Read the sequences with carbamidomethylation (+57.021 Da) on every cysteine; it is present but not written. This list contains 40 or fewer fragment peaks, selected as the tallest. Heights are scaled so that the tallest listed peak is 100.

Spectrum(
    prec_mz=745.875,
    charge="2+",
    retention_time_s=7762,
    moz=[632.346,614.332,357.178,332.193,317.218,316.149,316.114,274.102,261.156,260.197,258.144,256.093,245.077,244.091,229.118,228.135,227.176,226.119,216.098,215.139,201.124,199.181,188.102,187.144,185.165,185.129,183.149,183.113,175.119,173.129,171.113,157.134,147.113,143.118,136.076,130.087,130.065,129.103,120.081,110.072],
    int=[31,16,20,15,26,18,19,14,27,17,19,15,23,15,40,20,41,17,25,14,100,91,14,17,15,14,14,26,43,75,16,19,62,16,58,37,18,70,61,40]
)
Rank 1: ISLDEATEPW[Dioxidation]GIK
Confidence in the match: 0.40
Could also be: other (prob. 0.60)
Fragment matches:
129.10: y1-H2O
130.09: y1-NH3
147.11: y1
173.13: a2
183.11: b2-H2O
201.12: b2
260.20: y2
316.11: int DEA
316.15: int SLD
317.22: y3
632.35: y5

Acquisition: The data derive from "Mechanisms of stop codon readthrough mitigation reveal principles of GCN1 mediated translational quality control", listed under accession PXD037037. Species listed for the study: Caenorhabditis elegans and Homo sapiens. The peptides come from proteins digested with trypsin. Spectra were recorded on Q Exactive HF using HCD fragmentation.